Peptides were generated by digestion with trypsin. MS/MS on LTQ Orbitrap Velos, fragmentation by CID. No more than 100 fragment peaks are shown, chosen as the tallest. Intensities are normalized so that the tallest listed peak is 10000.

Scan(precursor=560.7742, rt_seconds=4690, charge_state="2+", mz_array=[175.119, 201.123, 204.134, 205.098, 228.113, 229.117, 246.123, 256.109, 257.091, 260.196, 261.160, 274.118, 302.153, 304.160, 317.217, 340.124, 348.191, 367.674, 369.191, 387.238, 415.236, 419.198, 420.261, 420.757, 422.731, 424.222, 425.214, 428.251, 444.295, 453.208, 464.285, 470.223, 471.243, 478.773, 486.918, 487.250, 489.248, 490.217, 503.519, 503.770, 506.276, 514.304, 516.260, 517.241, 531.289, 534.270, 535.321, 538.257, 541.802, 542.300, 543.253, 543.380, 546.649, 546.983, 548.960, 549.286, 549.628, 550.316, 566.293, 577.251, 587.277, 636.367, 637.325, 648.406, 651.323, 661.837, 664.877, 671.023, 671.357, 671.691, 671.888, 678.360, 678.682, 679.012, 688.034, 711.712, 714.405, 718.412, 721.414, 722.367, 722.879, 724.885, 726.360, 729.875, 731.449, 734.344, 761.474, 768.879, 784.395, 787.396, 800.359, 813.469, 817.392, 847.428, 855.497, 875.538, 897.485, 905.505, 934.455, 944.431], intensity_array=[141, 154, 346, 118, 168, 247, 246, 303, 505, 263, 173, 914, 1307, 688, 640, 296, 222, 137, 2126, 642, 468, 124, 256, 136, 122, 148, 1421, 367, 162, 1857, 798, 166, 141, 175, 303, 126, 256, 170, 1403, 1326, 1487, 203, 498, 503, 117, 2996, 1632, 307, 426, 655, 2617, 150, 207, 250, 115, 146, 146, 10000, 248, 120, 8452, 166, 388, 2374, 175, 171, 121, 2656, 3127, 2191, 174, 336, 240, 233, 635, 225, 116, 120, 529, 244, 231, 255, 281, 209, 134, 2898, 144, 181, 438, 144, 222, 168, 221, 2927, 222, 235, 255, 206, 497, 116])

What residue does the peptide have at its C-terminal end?
Arginine, written R.

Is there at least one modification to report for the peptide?
Negative.

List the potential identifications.
WSLFPGEER (prob. 99%)

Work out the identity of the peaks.
175.119 -> y1, 304.160 -> y2, 587.277 -> y5, 734.344 -> y6, 367.674 -> y6++, 847.428 -> y7, 424.222 -> y7++, 934.455 -> y8, 274.118 -> b2, 534.270 -> b4, 817.392 -> b7, 256.109 -> b2-H2O, 369.191 -> b3-H2O, 516.260 -> b4-H2O, 246.123 -> a2, 506.276 -> a4, 348.191 -> internal SLF, 415.236 -> internal LFPG

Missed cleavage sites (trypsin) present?
No, none.

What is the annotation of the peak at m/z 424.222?
The ion y7++ gives the peak at m/z 424.222; it corresponds to the last 7 residues (LFPGEER), charge 2+.

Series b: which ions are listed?
b2, b4 and b7.